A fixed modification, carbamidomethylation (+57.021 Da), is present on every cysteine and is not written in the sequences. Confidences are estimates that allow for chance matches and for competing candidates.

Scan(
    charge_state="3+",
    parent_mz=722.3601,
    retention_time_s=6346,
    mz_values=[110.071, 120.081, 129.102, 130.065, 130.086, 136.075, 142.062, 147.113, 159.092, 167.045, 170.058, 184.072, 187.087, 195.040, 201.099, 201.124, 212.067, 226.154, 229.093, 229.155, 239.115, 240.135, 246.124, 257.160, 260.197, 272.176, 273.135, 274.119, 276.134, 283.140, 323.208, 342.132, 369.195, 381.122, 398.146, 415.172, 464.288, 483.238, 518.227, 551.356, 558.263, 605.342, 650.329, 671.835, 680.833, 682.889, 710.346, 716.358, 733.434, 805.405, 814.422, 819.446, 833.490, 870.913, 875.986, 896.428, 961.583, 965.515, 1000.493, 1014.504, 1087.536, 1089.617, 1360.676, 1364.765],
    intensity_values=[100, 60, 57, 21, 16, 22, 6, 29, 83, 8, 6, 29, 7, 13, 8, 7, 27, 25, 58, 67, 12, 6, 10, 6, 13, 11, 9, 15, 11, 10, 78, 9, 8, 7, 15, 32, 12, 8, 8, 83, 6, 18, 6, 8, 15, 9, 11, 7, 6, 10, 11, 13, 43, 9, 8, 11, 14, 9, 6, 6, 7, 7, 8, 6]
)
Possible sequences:
#1 HTDLDRFFTINPEDGFIK, probability 0.90
Precursor mass error: -0.2 ppm
Cleavages seen: 6 of 17
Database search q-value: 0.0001
Source protein: Cadherin-11 (CDH11, P55287)
Position in protein: 424-441
Species: Homo sapiens
Stretches of unproven order: D3-N11, P12-D14, G15-F16
Peaks accounted for:
110.07 imm(H)
120.08 imm(F)
129.10 y1-H2O+
130.09 y1-NH3+
147.11 y1+
239.12 b2+
260.20 y2+
342.13 int PED
464.29 y4+
558.26 b9-H2O++
671.84 b11-H2O++
680.83 b11++
716.36 parent-H2O+++
805.41 y7+
870.91 b15-H2O++
1014.50 y17++
1360.68 b11+

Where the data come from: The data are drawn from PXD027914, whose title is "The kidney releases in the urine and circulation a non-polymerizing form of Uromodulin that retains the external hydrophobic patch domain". The sample is from Homo sapiens. Sample details: material: urine; method: Orbitrap Exploris 480, FAIMS 3 compensation voltages, 180 min gradient. Digest: trypsin. The technique used to fragment the peptides was HCD.